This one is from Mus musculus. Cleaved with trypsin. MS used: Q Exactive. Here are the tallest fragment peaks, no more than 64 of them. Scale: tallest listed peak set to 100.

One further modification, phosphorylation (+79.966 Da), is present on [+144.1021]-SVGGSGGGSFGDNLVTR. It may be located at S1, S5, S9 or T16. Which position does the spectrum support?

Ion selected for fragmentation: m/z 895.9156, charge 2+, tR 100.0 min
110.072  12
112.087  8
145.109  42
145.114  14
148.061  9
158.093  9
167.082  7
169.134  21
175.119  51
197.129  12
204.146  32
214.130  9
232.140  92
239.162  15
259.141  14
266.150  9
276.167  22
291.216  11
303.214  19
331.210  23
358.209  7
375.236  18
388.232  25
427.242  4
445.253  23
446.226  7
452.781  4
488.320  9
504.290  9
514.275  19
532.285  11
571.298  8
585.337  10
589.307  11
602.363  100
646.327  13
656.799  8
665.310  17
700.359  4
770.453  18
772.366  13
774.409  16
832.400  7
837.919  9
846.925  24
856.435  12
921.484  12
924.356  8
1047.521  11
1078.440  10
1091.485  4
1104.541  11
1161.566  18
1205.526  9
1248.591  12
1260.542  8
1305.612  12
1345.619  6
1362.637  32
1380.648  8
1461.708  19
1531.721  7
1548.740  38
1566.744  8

The fragment evidence, b5 at 532.285, b6 at 589.307 and b7 at 646.327, agrees with S9 but not with S5. Modification at S9 explains y2 at 276.167, y3 at 375.236 and y5 at 602.363; modification at T16 does not. S9 fits b1 at 232.140, b2 at 331.210 and b3 at 388.232; the alternative, S1, fails to. The peptide is [+144.1021]-SVGGSGGGS[+79.9663]FGDNLVTR, with the modification on S9.

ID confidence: high, 99%
Peak assignments:
ion	m/z
y1	175.119
y2	276.167
y3	375.236
y4	488.320
y5	602.363
y7	774.409
y8	921.484
b1	232.140
b2	331.210
b3	388.232
b4	445.253
b5	532.285
b6	589.307
b7	646.327
y1-NH3	158.093
y2-NH3	259.141
y3-NH3	358.209
y5-NH3	585.337
y6-NH3	700.359
y10-H3PO4	1047.521
y11-H3PO4	1104.541
y12-H3PO4	1161.566
y13-H3PO4	1248.591
y14-H3PO4	1305.612
y15-H3PO4	1362.637
y16-H3PO4	1461.708
b4-H2O	427.242
b5-H2O	514.275
b6-H2O	571.298
b9-H3PO4	772.366
b12-H3PO4	1091.485
b13-H3PO4	1205.526
a1	204.146
a2	303.214
a5	504.290
precursor-H3PO4^2	846.925
Imm-R-NH3	112.087
cleaved tag	145.109